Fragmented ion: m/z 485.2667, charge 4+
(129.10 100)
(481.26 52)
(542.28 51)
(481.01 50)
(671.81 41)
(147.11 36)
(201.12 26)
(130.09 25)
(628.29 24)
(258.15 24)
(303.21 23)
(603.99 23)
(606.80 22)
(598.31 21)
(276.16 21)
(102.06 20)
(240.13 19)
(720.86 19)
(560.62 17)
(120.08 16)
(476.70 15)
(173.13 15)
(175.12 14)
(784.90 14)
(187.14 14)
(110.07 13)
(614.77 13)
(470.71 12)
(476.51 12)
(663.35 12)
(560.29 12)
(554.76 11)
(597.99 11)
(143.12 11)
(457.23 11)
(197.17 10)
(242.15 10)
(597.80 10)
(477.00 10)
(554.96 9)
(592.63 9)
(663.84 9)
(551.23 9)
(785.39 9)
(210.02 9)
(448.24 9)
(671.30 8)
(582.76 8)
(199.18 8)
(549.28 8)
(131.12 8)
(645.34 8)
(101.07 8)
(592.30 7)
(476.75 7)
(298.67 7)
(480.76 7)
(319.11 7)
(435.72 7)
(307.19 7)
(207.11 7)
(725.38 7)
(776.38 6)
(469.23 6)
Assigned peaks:
101.07 → immonium Q
102.06 → immonium E
110.07 → immonium H
129.10 → y1-H2O
130.09 → y1-NH3
147.11 → y1
258.15 → y2-H2O
276.16 → y2
298.67 → b5-NH3 2+
307.19 → b5 2+
457.23 → y7 2+
480.76 → p-H2O 4+
481.01 → p-NH3 4+
481.26 → p-NH3 4+ M+1
542.28 → y9 2+
554.96 → b14 3+
597.80 → y10-H2O 2+
597.99 → b15 3+
603.99 → y15 3+
606.80 → y10 2+
663.35 → y11 2+
720.86 → y12 2+
784.90 → y13 2+
Leading candidate: KLQKDLEGLSQRHEEK (confidence 99%)
Chemical formula: C82H140N26O28; Monoisotopic mass: 1937.0330 Da; Precursor mass error: +2.4 ppm; Backbone bonds with an ion: 9 of 15; From protein: Myosin-9 (MYH9, P35579); Position in protein: 1389-1404; Organism: Homo sapiens; Neutral mass: 1937.038 Da; Order taken from the database: L2-Q3, G8-L9, S10-E14

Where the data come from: The sample was obtained from Homo sapiens. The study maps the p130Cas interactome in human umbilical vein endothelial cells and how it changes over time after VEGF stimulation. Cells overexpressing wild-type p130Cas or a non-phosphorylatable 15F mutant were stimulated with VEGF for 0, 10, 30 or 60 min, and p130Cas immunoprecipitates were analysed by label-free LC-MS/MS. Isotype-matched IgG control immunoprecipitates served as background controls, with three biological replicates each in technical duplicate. Sample details: strain: HUVEC; material: endothelial cell lysate immunoprecipitate; treatment: VEGF; time: 60 min; extract: control IP (mouse IgG); method: nanoLC-MS/MS Q Exactive, label-free DDA. Enzyme used for proteolysis: trypsin. Fragmentation used: HCD.